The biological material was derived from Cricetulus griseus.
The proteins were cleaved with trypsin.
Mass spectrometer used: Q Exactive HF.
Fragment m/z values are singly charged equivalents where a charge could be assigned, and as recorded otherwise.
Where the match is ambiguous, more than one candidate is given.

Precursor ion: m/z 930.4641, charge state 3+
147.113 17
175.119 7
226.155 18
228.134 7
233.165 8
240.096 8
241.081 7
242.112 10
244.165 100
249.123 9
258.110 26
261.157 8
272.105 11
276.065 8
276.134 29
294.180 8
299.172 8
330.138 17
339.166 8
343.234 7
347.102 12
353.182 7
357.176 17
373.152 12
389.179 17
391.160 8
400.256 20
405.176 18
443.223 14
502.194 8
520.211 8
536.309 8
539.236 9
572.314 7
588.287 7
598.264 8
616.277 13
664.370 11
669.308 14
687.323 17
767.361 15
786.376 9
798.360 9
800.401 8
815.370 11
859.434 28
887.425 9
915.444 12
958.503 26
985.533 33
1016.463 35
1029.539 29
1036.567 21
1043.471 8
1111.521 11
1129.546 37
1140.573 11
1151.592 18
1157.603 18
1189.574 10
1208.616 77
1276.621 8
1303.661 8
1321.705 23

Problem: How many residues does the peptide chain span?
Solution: 25 residues in total.

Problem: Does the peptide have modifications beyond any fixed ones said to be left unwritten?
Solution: Yes; carbamidomethylation on C18.

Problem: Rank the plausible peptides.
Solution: NSQLDKNSEIFQEVQAVC[Carbamidomethyl]DALGVPK
Chance of being right: 0.99

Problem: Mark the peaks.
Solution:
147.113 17 y1
175.119 7 ?
226.155 18 y2-H2O
228.134 7 internal VQ
233.165 8 internal IF-CO
240.096 8 internal QE-H2O
241.081 7 ?
242.112 10 ?
244.165 100 y2
249.123 9 ?
258.110 26 internal QE
261.157 8 internal IF
272.105 11 ?
276.065 8 internal C[Carbamidomethyl]D
276.134 29 internal FQ
294.180 8 ?
299.172 8 internal VQA
330.138 17 b3
339.166 8 ?
343.234 7 y3
347.102 12 internal C[Carbamidomethyl]DA
353.182 7 ?
357.176 17 internal QLD
373.152 12 ?
389.179 17 ?
391.160 8 ?
400.256 20 y4
405.176 18 internal FQE
443.223 14 b4
502.194 8 ?
520.211 8 ?
536.309 8 ?
539.236 9 ?
572.314 7 ?
588.287 7 ?
598.264 8 ?
616.277 13 ?
664.370 11 ?
669.308 14 ?
687.323 17 ?
767.361 15 b13(2+)
786.376 9 ?
798.360 9 ?
800.401 8 ?
815.370 11 ?
859.434 28 y8
887.425 9 b8
915.444 12 ?
958.503 26 y9
985.533 33 ?
1016.463 35 b9
1029.539 29 y10
1036.567 21 ?
1043.471 8 ?
1111.521 11 ?
1129.546 37 b10
1140.573 11 y11-NH3
1151.592 18 ?
1157.603 18 y11
1189.574 10 ?
1208.616 77 ?
1276.621 8 b11
1303.661 8 ?
1321.705 23 ?

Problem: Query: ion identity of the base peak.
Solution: For m/z 244.165, the assignment is y2: the last 2 residues (PK), charge 1+.

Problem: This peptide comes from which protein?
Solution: LOW QUALITY PROTEIN: protein FAM98B isoform X2 (Fam98b, A0A9J7JLZ0), residues 137 to 161; it is shared, with other genes numbering 1.

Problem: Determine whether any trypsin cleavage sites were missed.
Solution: 1, on the C-terminal side of K6.

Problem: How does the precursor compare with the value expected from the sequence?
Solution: The calculated m/z comes out at 930.4640, for an error of +0.1 ppm.